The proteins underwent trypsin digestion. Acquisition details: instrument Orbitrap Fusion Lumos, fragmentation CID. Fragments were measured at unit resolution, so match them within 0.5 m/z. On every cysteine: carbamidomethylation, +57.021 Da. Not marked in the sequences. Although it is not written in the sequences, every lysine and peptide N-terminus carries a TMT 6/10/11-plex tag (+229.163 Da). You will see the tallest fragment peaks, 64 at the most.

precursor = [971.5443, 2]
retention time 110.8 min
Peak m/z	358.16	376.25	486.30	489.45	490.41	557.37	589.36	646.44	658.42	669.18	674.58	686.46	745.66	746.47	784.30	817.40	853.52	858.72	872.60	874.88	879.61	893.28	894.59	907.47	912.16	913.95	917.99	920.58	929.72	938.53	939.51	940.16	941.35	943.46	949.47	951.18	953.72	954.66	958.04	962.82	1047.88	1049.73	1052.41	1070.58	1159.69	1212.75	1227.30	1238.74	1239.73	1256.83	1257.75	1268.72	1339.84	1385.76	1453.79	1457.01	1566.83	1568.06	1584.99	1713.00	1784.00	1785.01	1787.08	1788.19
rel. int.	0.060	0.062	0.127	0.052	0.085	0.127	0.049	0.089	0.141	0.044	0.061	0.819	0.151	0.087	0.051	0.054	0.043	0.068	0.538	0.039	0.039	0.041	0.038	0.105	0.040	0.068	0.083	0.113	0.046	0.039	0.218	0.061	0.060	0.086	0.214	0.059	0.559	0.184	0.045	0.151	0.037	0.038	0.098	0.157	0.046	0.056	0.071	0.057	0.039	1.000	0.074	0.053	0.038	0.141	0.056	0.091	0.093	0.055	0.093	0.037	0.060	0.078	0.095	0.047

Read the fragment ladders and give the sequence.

Neutral mass 1941.074 Da (precursor m/z 971.5443, 2+).

y ions, from the C-terminus, starting at water plus a proton (19.018):
y1 376.25: +357.23 = K(+229.16)
y2 489.45: +113.20 = L/I
y4 674.58: +185.13 = a gap that fits A + N, or G + Q (order open)
y6 872.60: +198.02 = a gap that fits P + T, or V + V (order open)
y8 1159.69: +287.09 = a gap that fits M + R, or T + W (order open)
y9 1256.83: +97.14 = P
y10 1385.76: +128.93 = E
y11 1457.01: +71.25 = A
y12 1584.99: +127.98 = Q
Beyond the last y ion, up to the whole peptide (MH+): 357.09 = Q with the terminal +229.16

The b series goes from the N-terminus, and its starting value is a proton (1.007):
b1 358.16: +357.15 = Q with the terminal +229.16
b2 486.30: +128.14 = Q
b3 557.37: +71.07 = A
b4 686.46: +129.09 = E
b 1070.58: +384.12 = a gap of unknown composition
b 1268.72: +198.14 = a gap that fits P + T, or V + V (order open)
b 1339.84: +71.12 = A
b 1453.79: +113.95 = N
b 1566.83: +113.04 = L/I
From the final b ion to the whole peptide (MH+ minus water): 357.24 = K(+229.16)

These singly charged ions give only part of the sequence: QQAEP<287.09><198.14>ANLK. Leu and Ile weigh the same, so both are written L.

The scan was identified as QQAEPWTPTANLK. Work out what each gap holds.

The gap of 287.09 is WT, calculated 287.127.
The gap of 198.14 is PT, calculated 198.100.
Its calculated mass is 1941.073 Da, and the precursor gives 1941.074.

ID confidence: 99%
Assigned peaks:
358.16: b1
376.25: y1
486.30: b2
489.45: y2
557.37: b3
658.42: a4
674.58: y4
686.46: b4
872.60: y6
962.82: precursor-H2O²⁺
1070.58: b7
1159.69: y8
1238.74: y9-H2O
1256.83: y9
1257.75: y9 isotope
1268.72: b9
1339.84: b10
1385.76: y10
1453.79: b11
1457.01: y11
1566.83: b12
1584.99: y12